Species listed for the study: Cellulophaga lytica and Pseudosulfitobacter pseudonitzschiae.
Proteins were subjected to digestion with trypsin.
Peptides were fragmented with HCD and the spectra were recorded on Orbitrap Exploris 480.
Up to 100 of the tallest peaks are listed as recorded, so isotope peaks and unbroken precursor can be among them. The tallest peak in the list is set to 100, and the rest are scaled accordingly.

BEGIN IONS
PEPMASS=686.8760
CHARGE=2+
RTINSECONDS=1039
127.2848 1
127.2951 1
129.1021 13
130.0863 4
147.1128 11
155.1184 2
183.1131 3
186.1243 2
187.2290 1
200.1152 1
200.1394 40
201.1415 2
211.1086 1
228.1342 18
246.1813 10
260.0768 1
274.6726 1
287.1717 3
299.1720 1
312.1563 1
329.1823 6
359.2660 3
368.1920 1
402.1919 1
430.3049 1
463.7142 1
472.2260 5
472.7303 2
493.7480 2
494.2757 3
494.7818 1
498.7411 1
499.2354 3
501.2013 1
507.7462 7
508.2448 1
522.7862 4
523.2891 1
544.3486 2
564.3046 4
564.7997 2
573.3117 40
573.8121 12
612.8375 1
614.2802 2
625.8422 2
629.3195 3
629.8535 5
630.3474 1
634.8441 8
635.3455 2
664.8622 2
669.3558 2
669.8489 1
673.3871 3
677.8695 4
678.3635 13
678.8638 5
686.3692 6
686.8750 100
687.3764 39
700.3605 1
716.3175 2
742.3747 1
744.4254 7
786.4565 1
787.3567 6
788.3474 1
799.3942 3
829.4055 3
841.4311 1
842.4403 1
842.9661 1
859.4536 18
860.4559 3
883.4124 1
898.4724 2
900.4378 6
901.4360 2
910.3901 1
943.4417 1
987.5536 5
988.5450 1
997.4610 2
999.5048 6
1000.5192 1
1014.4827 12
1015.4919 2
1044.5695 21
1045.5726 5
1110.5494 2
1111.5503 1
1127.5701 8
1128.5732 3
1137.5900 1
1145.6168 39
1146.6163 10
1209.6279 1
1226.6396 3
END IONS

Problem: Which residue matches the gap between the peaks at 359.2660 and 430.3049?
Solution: Observed difference: 71.0389. Matching residue: alanine (A). Residue mass: 71.0371.

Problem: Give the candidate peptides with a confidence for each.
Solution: NITGKDAENALVK - 99%

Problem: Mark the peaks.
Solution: 129.1021 y(1)-H2O, 130.0863 y(1)-NH3, 147.1128 y(1), 186.1243 GK internal, 200.1394 a(2), 201.1415 a(2) 13C, 211.1086 b(2)-NH3, 228.1342 b(2), 246.1813 y(2), 287.1717 TGK internal, 299.1720 NAL internal, 312.1563 b(3)-NH3, 329.1823 b(3), 359.2660 y(3), 368.1920 b(4)-H2O, 430.3049 y(4), 463.7142 b(9)-NH3^2+, 472.2260 b(9)^2+, 472.7303 b(9)^2+ 13C, 494.2757 y(9)^2+, 494.7818 y(9)^2+ 13C, 498.7411 b(10)-H2O^2+, 499.2354 b(10)-NH3^2+, 507.7462 b(10)^2+, 508.2448 b(10)^2+ 13C, 522.7862 y(10)^2+, 523.2891 y(10)^2+ 13C, 544.3486 y(5), 564.3046 y(11)-H2O^2+, 573.3117 y(11)^2+, 573.8121 y(11)^2+ 13C, 629.3195 b(6), 629.8535 y(12)^2+, 673.3871 y(6), 677.8695 prec-H2O^2+, 678.3635 prec-NH3^2+, 678.8638 prec-NH3^2+ 13C, 686.8750 prec^2+, 687.3764 prec^2+ 13C, 700.3605 b(7), 744.4254 y(7), 829.4055 b(8), 859.4536 y(8), 860.4559 y(8) 13C, 943.4417 b(9), 987.5536 y(9), 997.4610 b(10)-NH3, 1014.4827 b(10), 1015.4919 b(10) 13C, 1044.5695 y(10), 1045.5726 y(10) 13C, 1110.5494 b(11)-NH3, 1111.5503 b(11)-NH3 13C, 1127.5701 b(11), 1128.5732 b(11) 13C, 1145.6168 y(11), 1146.6163 y(11) 13C, 1226.6396 b(12)

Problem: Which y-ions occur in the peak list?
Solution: y1, y2, y3, y4, y5, y6, y7, y8, y9, y10, y11 and y12.

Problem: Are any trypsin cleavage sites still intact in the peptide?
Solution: The peptide has 1, after K5.

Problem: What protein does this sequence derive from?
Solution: Serine hydroxymethyltransferase (glyA, F0R9X8, Cellulophaga lytica), residues 333 to 345.